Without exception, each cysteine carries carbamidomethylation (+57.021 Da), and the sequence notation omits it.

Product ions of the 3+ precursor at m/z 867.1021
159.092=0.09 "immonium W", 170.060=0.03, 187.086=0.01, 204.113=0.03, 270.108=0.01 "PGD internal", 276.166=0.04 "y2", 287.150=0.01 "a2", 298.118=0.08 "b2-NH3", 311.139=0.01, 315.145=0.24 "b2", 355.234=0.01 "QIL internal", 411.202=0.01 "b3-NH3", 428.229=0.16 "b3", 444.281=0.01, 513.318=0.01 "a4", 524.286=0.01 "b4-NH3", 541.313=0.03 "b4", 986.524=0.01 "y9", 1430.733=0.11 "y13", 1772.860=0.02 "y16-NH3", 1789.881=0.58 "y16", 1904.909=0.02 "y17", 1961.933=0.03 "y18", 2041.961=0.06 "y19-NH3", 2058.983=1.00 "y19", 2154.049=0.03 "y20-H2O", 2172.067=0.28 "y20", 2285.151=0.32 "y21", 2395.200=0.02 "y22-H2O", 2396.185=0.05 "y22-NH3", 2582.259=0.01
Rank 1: WQILPGDPFDNSSRPSQVVAETR
How sure: 90%
Modifications: none
Chemical formula: C114H175N33O37
Calculated mass: 2598.2827 Da
Precursor mass error: +0.7 ppm
Intensity explained: 97%
Bonds covered: 9 of 22
Source protein: Elongation factor 2 (Eef2, P58252)
Position in protein: 817-839
Protein's organism: Mus musculus
Residues whose order the peaks leave open: W1-Q2, P8-D10, N11-R14, P15-E21, T22-R23

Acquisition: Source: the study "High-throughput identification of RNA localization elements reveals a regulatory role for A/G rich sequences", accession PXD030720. Sample from Mus musculus. Conditions of this sample: material: RNA pull-down eluate from differentiated neuronal cell lysate; extract: desthiobiotinylated RNA affinity purification. The proteins were cleaved with trypsin. Mass spectrometer used: Q Exactive HF. Fragments with a clear isotope pattern were recalculated as singly charged ions.